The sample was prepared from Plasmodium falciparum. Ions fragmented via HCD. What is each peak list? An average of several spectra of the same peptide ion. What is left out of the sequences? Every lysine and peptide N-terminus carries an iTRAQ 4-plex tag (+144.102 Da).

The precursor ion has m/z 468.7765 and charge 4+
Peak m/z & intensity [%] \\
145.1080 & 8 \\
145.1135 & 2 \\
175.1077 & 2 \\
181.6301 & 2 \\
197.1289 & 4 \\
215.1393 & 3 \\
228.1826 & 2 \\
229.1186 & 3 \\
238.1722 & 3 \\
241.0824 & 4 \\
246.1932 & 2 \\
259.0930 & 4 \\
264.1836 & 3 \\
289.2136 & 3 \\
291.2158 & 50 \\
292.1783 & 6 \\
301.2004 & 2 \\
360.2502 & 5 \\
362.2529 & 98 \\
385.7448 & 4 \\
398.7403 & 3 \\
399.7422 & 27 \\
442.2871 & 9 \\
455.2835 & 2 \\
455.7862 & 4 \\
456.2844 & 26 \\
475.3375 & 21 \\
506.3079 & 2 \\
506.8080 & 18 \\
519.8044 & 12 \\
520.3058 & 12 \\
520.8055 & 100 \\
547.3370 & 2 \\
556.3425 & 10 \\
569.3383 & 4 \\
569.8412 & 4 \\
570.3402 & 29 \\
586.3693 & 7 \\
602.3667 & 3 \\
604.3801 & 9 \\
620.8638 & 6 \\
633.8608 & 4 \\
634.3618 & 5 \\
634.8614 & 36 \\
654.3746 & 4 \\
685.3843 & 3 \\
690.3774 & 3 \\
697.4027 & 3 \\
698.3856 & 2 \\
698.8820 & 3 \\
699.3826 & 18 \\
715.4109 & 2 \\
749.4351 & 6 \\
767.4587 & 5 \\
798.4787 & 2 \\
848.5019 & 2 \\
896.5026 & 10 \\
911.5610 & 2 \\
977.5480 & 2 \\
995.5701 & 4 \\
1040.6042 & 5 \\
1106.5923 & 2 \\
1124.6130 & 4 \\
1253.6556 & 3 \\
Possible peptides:
  FFSKLEVEELAK (99%)
PTMs: only the fixed ones
Elemental formula: C80[13C]9H142N17[15N]3O23
Share of listed intensity explained: 72%
Bonds covered: 9 of 11
Fragment matches: 520.81 b(6)++; 362.25 y(2); 291.22 y(1); 634.86 b(8)++; 570.34 b(7)++; 399.74 b(4)++; 456.28 b(5)++; 475.34 y(3); 699.38 b(9)++; 604.38 y(4); 145.11 tag ion; 586.37 y(4)-H2O; 292.18 b(1); 1040.60 b(6); 241.08 int(EE-H2O); 259.09 int(EE); 238.17 y(3)++; 690.38 b(9)-H2O++; 229.12 int(EV); 264.18 a(1); 602.37 int(SKLE); 911.56 b(5); 181.63 y(2)++; 798.48 b(4); 715.41 y(5)-H2O